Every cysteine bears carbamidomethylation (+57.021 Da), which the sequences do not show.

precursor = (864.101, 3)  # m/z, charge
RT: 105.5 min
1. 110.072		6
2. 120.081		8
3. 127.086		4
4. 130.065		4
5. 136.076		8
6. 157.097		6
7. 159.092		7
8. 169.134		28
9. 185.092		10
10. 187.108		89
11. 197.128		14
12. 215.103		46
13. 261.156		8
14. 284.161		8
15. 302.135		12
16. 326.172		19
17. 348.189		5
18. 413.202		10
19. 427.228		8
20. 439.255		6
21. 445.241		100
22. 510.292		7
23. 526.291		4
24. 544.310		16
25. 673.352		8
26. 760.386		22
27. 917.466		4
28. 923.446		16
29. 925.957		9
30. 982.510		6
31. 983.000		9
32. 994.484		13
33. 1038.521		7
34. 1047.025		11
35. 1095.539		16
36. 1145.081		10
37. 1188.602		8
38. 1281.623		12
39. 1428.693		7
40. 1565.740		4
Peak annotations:
110.072: imm(H)
120.081: imm(F)
136.076: imm(Y)
157.097: internal SP-CO
159.092: imm(W)
169.134: internal PV-CO
185.092: internal SP
187.108: a2
197.128: internal PV
215.103: b2
261.156: y3
284.161: internal VSP
302.135: b3
326.172: internal PVE
348.189: y4
413.202: internal SPVE
427.228: y5-H2O
439.255: internal PVEI
445.241: y5
510.292: internal PVEIA
544.310: y6
673.352: y7
760.386: y8
923.446: y9
925.957: y17^2+
982.510: y18^2+
994.484: y10
1038.521: y19-NH3^2+
1047.025: y19^2+
1095.539: y11
1145.081: y21^2+
1188.602: y22^2+
1281.623: y12
1428.693: y13
1565.740: y14
Interpretation: DVSPVEIALTHFWTAYSEVPSGGK - 0.99
Calculated monoisotopic mass: 2589.2751 Da; Bond coverage: 17 of 23; Order not shown by the fragments: D1-V2, P4-V5, A8-T10, G22-K24

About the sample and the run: Recorded for this sample: organism: Medusavirus; material: purified virus particles; extract: whole virion proteins, tryptic digest; genome: AP018495. The digest was prepared with trypsin. Instrument = Q Exactive Plus.